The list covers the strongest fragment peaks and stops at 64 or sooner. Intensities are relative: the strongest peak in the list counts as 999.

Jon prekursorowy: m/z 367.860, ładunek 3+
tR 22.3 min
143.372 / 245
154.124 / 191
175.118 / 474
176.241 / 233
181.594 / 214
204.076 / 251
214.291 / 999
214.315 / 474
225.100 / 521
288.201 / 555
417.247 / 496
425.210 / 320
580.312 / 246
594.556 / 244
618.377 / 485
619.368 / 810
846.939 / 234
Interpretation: SHVTPYELR (almost certain)
Formula: C49H76N14O15
Monoisotopic mass: 1100.5615 Da
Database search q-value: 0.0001
Taxon: Mycobacterium tuberculosis
Neutral mass: 1100.558 Da
Order not fixed by the main ion series: S1-H2, V3-T4
Matched peaks: 175.12 -> y1+, 288.20 -> y2+, 417.25 -> y3+, 580.31 -> y4+, 225.10 -> b2+, 425.21 -> b4+

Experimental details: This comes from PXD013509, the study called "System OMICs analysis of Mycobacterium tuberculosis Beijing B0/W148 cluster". The sample was obtained from Mycobacterium tuberculosis. The sample: material: cells; medium: Middlebrook 7H9 with OADC; extract: whole-cell lysate, in-gel trypsin digest. Enzyme used for proteolysis: trypsin. Source instrument: Q Exactive.